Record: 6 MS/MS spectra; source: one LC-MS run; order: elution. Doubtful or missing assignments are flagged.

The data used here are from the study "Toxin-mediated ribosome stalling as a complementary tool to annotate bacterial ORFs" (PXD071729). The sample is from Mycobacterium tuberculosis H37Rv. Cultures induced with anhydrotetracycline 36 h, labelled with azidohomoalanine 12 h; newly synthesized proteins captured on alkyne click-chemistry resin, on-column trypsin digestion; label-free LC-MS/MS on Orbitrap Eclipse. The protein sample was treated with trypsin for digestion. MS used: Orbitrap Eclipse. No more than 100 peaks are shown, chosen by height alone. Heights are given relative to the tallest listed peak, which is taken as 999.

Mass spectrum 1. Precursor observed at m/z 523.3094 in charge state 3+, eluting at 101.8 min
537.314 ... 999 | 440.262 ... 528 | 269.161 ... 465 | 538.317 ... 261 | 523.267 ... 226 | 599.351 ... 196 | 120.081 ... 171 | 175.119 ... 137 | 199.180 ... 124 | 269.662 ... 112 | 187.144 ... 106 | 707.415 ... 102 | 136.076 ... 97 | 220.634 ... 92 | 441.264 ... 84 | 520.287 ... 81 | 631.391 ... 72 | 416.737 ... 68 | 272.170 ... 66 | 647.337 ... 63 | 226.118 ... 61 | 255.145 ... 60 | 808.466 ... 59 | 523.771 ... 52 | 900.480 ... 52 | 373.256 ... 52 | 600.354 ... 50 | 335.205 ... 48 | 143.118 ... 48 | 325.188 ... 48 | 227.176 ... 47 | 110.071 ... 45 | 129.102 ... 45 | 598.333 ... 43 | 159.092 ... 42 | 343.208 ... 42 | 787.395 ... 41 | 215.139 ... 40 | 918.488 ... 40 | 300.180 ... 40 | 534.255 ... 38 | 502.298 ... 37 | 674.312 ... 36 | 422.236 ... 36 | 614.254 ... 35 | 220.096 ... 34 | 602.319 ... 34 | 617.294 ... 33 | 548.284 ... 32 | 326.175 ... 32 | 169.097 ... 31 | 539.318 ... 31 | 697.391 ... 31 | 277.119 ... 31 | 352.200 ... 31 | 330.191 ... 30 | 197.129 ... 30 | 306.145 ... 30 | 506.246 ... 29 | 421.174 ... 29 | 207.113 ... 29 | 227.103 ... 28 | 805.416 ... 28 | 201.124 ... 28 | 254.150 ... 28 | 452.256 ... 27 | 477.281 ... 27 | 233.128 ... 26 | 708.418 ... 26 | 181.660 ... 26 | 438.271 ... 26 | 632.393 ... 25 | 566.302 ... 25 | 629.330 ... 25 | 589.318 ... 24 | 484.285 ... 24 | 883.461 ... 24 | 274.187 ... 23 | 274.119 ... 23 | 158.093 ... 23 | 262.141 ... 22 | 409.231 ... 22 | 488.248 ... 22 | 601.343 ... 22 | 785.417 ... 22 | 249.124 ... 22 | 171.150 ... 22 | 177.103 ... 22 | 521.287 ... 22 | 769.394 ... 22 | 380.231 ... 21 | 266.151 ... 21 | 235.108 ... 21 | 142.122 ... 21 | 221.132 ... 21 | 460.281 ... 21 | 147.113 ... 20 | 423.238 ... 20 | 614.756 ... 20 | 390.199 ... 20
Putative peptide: TLPQVLINVEVVDK as its M+1 isotope
Probability correct: 50%
Other contenders: PPAPRRQNLPPAPR as its M+1 isotope (confidence 20%)
Different peptides fit this precursor.
Fragment ions (top candidate): y1-H2O at 129.102, y1 at 147.113, a2 at 187.144, b2-H2O at 197.129, b2 at 215.139, y2 at 262.141, b4-H2O at 422.236, b4-H2O isotope at 423.238, y4 at 460.281, y5 at 589.318, y7-NH3 at 785.417

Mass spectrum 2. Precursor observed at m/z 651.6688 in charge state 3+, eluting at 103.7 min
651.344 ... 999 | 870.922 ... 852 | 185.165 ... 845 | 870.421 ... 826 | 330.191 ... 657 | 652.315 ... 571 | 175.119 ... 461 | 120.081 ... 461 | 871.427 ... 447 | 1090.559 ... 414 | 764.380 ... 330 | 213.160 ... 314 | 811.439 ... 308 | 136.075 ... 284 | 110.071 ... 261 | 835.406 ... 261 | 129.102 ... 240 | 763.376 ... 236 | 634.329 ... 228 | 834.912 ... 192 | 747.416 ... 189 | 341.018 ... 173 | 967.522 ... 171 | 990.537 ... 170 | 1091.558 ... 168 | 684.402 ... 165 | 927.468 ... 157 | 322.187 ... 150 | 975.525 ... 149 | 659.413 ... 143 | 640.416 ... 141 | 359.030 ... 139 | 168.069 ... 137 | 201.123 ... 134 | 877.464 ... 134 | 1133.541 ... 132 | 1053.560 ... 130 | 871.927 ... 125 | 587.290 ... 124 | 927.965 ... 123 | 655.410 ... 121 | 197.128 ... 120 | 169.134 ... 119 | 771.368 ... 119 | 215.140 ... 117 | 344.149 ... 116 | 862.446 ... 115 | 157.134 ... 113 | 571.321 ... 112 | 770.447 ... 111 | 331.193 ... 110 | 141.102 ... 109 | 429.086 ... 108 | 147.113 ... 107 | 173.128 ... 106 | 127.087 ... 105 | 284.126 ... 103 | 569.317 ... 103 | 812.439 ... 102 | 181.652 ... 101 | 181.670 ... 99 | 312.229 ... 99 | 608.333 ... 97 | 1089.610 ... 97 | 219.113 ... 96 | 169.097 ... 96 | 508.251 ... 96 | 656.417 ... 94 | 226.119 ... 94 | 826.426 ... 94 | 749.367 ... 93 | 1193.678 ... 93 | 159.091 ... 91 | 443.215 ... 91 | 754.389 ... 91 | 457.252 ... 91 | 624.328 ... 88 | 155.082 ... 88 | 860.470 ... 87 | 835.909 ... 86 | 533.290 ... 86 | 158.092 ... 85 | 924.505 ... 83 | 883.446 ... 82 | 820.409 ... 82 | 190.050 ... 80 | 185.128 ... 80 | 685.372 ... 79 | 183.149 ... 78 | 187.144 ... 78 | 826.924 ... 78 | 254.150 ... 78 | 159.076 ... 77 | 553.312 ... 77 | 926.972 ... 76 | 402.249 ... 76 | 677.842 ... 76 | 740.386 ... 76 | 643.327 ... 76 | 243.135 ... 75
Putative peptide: VLAGAADRDVTEFVGEFR as its M+1 isotope
Probability correct: 99%
Formula: C86H134N24O28
Bond coverage: 8 of 17
Protein match: Conserved protein (Rv2548A, I6XEK2)
Fragment ions: Imm-F at 120.081, y1-NH3 at 158.092, y1 at 175.119, a2 at 185.165, b2 at 213.160, y3++ at 226.119, y2 at 322.187, y4 at 508.251, y11++ at 677.842, y6 at 754.389, y16++ at 870.421, y16++ isotope at 870.922, y16++ 2nd isotope at 871.427, y16++ 3rd isotope at 871.927, y17++ at 926.972, y17++ isotope at 927.468, y17++ 2nd isotope at 927.965

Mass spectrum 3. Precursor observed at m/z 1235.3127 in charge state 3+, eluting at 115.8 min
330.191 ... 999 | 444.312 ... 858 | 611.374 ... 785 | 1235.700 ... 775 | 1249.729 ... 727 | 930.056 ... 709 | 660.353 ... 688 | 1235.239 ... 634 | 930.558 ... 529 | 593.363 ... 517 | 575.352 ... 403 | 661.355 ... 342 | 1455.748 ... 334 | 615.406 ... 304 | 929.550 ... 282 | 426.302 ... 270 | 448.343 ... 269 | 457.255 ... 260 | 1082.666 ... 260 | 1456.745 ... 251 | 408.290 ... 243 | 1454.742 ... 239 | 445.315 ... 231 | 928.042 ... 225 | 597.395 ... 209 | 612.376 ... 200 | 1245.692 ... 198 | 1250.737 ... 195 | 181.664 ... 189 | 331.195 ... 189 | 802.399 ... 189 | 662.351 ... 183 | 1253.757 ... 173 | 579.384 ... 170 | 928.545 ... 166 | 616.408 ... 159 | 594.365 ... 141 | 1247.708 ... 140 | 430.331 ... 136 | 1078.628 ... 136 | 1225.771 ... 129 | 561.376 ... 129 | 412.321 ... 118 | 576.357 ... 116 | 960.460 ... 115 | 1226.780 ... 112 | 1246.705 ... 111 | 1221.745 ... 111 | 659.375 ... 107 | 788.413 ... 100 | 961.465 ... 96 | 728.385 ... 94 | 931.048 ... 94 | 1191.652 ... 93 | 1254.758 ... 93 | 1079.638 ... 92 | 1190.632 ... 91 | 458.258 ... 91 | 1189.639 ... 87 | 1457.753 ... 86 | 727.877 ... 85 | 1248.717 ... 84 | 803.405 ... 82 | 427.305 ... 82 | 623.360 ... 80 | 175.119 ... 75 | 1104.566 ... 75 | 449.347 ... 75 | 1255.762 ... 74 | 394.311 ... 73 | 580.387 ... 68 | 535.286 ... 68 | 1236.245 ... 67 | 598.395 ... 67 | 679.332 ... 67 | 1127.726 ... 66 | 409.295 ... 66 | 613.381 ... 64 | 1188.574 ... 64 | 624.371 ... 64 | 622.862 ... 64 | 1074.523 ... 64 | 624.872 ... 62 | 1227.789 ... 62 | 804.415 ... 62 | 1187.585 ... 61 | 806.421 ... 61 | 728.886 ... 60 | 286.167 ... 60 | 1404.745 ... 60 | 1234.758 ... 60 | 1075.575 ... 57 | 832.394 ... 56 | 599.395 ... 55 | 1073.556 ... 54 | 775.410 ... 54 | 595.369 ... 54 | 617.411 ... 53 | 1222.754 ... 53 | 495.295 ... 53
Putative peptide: AMTSAGLIDIAPHQISSVAANVVPGLNLGAGDPMSGLR as its M+3 isotope
Probability correct: 70%
Other contenders: AMTSAGLIDIAPHQISSVAAN[+0.9840]VVPGLNLGAGDPMSGLR as its M+2 isotope (confidence 10%)
A deamidated peptide is hard to tell from a heavier isotope of the unmodified one.
Fragment ions (top candidate): y1 at 175.119, y6 at 660.353, y6 isotope at 661.355, y15++ at 727.877, y15++ isotope at 728.385, y15++ 2nd isotope at 728.886, y8 at 832.394, y10 at 960.460, y10 isotope at 961.465, y11 at 1073.556, y12 at 1187.585, y15 at 1454.742, y15 isotope at 1455.748, y15 2nd isotope at 1456.745, y15 3rd isotope at 1457.753

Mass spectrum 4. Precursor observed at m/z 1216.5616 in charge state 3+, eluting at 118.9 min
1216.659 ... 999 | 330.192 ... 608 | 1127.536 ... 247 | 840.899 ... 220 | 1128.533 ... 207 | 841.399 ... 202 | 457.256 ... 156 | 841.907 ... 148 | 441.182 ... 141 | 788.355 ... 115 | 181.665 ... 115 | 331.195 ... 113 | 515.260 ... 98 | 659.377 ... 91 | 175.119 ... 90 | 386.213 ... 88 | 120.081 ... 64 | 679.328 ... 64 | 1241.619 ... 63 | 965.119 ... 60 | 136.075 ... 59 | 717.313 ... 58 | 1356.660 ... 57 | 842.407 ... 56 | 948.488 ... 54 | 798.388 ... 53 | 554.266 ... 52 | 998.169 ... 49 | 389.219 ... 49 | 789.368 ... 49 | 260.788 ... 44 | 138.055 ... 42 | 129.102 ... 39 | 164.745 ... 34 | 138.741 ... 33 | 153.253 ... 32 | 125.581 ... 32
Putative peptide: GLGNDEIVFINWAYEEDPPMDLPLEASDEPNR as its M+2 isotope
Probability correct: 80%
Other contenders: GLGNDEIVFIN[+0.9840]WAYEEDPPMDLPLEASDEPNR as its M+1 isotope (confidence 5%)
A deamidated peptide is hard to tell from a heavier isotope of the unmodified one.
Protein match: Phthiotriol/phenolphthiotriol dimycocerosates methyltransferase (Rv2952, P9WIN3)
Fragment ions (top candidate): Imm-F at 120.081, Imm-Y at 136.075, y1 at 175.119, y3 at 386.213, int(DPPM) at 441.182, y4 at 515.260, int(PPMDL) at 554.266, y6 at 717.313, y7 at 788.355, b8 at 798.388, y15++ at 840.899, y15++ isotope at 841.399, y15++ 2nd isotope at 841.907, y15++ 3rd isotope at 842.407, y10 at 1127.536, y10 isotope at 1128.533

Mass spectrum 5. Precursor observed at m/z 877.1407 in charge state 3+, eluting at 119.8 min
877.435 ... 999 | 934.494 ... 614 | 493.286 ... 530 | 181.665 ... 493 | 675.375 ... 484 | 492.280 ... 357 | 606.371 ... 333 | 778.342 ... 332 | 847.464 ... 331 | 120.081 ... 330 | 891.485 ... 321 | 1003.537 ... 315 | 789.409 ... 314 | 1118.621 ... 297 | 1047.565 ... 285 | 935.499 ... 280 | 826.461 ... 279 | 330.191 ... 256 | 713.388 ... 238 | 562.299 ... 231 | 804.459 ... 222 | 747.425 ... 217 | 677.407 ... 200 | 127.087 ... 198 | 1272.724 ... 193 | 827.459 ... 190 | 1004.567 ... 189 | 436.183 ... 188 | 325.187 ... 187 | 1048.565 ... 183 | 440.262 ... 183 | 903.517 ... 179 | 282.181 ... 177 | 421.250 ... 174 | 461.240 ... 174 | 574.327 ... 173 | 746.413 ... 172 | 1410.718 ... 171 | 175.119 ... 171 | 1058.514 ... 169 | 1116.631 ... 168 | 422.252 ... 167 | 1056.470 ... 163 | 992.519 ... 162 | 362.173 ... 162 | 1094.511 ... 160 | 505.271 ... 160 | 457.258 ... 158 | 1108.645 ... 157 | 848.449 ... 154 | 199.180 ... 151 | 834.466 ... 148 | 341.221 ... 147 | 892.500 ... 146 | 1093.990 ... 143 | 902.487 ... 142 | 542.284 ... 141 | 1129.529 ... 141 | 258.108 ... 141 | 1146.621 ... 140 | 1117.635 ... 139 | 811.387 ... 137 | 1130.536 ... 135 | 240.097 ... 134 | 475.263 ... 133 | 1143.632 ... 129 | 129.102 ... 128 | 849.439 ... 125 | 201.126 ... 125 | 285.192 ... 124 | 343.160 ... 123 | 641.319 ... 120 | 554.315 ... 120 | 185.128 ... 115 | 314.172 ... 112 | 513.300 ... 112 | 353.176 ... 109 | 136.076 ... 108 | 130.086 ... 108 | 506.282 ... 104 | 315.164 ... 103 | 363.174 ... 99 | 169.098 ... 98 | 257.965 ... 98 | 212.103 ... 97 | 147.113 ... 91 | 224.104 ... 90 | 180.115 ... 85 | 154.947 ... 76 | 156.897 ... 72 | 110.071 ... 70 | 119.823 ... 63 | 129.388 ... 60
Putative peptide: FDVVIIDC[+57.0215]PPSLGVLTLNGLTAADK as its M+1 isotope
Probability correct: 90%
Formula: C118H194N28O37S
Bond coverage: 11 of 24
Protein match: Possible SOJ/para-related protein (Rv3213c, O05853)
Fragment ions: Imm-F at 120.081, y1-H2O at 129.102, y1-NH3 at 130.086, y1 at 147.113, y3-H2O at 315.164, b3 at 362.173, b4 at 461.240, y5 at 505.271, b5 at 574.327, y7 at 675.375, y8 at 789.409, y9 at 902.487, y10 at 1003.537, y11 at 1116.631, y11 isotope at 1117.635, y13 at 1272.724

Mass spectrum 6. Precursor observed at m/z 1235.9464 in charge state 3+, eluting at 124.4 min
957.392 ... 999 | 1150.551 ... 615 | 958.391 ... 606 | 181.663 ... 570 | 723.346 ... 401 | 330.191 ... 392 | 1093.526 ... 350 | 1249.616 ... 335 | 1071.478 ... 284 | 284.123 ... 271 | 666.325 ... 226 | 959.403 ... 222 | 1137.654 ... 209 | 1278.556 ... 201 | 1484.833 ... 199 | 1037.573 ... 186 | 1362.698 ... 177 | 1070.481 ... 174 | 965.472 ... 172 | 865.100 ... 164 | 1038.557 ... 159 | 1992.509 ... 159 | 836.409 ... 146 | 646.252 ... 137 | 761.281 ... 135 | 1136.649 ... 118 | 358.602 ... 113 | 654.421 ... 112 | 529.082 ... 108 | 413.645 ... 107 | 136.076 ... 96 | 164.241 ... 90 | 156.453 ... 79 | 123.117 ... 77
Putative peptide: RVGTPAEVAGVVSFLASEDASYISGAVIPVDGGMGMGH as its M+2 isotope
Probability correct: 60%
Fragment ions: Imm-Y at 136.076, y7 at 646.252, y8 at 761.281, y10 at 957.392, y10 isotope at 958.391, y10 2nd isotope at 959.403, b11 at 1037.573, y11 at 1070.481, y11 isotope at 1071.478, b12 at 1136.649, b12 isotope at 1137.654